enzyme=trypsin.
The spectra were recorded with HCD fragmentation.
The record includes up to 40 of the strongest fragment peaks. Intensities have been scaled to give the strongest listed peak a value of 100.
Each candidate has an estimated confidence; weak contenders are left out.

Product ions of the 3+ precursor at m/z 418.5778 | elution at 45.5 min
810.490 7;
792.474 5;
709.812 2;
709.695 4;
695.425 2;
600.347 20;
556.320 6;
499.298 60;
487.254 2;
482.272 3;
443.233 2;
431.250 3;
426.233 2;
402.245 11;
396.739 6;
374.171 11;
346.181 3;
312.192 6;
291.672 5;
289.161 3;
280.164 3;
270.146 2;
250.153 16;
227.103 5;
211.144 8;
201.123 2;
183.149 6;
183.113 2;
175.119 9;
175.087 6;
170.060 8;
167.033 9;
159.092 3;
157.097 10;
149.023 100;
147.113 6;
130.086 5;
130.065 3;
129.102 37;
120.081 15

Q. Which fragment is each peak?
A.
| m/z | ion |
|---|---|
| 175.119 | y_1 +R |
| 289.161 | y_2 +N |
| 402.245 | y_3 +L |
| 499.298 | y_4 +P |
| 250.153 | y_4²⁺ |
| 600.347 | y_5 +T |
| 810.490 | y_7 +PL |
| 157.097 | b_2 +GV |
| 482.272 | y_4-NH3 |
| 291.672 | y_5-H2O²⁺ |
| 695.425 | y_6-H2O |
| 792.474 | y_7-H2O |
| 396.739 | y_7-H2O²⁺ |
| 426.233 | b_5-H2O |
| 129.102 | a_2 |
| 183.113 | internal LS-H2O |
| 183.149 | internal PL-CO |
| 201.123 | internal LS |
| 211.144 | internal PL |
| 312.192 | internal PLT |

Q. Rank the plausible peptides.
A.
#1 GVLSSPLTPLNR (0.99)

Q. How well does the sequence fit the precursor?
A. Using the theoretical m/z of 418.5786, one obtains an error of -1.9 ppm.

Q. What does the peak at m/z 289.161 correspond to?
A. That peak, m/z 289.161, is y_2: the last 2 residues (NR), charge 1+.

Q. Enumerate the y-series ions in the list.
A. y1, y2, y3, y4, y5 and y7.

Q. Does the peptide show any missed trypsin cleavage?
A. No missed cleavages.